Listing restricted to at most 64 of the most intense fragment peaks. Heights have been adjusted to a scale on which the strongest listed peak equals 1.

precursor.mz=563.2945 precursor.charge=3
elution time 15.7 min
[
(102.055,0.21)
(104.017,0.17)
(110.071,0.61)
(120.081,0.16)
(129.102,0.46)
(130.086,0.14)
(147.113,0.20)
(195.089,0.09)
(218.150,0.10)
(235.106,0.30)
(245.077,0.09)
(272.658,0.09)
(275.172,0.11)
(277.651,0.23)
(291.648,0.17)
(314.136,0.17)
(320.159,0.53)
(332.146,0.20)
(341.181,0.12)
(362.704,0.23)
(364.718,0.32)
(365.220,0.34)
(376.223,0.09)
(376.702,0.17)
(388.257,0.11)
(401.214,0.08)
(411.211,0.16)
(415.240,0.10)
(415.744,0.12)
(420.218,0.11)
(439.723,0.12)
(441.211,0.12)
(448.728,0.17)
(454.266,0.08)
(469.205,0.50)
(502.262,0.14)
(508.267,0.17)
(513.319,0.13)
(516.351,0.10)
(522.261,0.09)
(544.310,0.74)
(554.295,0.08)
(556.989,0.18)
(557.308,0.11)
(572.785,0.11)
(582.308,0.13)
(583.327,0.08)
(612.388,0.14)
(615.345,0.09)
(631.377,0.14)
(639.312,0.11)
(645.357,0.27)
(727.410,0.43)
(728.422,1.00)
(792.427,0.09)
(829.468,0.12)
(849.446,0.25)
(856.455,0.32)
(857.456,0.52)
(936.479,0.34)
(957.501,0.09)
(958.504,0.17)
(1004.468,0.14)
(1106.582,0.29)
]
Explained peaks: 147.113 = y1, 218.150 = y2, 376.223 = y4, 544.310 = y6, 272.658 = y6²⁺, 645.357 = y7, 792.427 = y8, 849.446 = y9, 936.479 = y10, 1106.582 = y12, 195.089 = b2, 332.146 = b3, 469.205 = b4, 235.106 = b4²⁺, 291.648 = b5²⁺, 639.312 = b6, 320.159 = b6²⁺, 376.702 = b7²⁺, 420.218 = b8²⁺, 448.728 = b9²⁺, 522.261 = b10²⁺, 572.785 = b11²⁺, 129.102 = y1-H2O, 130.086 = y1-NH3, 314.136 = b3-H2O, 411.211 = b8-H2O²⁺, 439.723 = b9-H2O²⁺, 441.211 = a4, 110.071 = imm(H), 120.081 = imm(F)
Ranking:
  HGHHIGLSGFTPAGTAK (99%)
PTMs: none
Chemical formula: C75H114N24O21
Precursor error: +1.6 ppm
Explained intensity: 51%
Species: Akkermansia muciniphila
Probably mixed in: GVRVTVDETPDKIGAK, 3+, precursor 562.31. Ions: 275.172 = y3, 388.257 = y4, 516.351 = y5, 631.377 = y6, 727.410 = b7, 856.455 = b8, 957.501 = b9

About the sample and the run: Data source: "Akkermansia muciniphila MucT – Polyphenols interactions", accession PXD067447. Organism of origin: Akkermansia muciniphila ATCC BAA-835. The sample: strain: MucT (ATCC BAA-835); material: cells; medium: basal medium; treatment: vehicle control; time: 12 h. Proteolysis: trypsin. Acquired on Orbitrap Exploris 480 with HCD.